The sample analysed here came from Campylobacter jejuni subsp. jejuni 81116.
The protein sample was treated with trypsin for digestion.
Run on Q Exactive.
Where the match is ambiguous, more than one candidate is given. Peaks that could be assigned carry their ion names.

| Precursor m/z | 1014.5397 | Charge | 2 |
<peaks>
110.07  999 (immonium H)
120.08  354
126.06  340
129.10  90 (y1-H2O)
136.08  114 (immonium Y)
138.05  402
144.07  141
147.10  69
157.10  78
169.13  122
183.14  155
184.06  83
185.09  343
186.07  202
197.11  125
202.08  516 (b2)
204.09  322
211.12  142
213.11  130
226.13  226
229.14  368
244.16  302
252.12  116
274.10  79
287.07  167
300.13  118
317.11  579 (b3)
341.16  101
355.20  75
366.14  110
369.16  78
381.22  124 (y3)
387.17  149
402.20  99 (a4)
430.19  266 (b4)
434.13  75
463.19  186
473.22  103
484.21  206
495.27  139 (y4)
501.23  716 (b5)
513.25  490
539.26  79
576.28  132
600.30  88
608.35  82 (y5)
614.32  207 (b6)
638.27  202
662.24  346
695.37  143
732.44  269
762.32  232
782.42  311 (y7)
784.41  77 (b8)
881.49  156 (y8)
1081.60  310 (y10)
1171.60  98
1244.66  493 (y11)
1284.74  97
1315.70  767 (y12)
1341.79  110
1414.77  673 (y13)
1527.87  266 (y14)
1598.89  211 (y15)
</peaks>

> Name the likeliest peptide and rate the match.
NSDIAIVAYSLVSSINHPK (99%)

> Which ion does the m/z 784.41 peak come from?
m/z 784.41 corresponds to b8, i.e. the first 8 residues (NSDIAIVA), charge 1+.

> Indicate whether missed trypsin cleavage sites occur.
Missed cleavages: none.

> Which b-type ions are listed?
b2, b3, b4, b5, b6 and b8.

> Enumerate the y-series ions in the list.
y3, y4, y5, y7, y8, y10, y11, y12, y13, y14 and y15.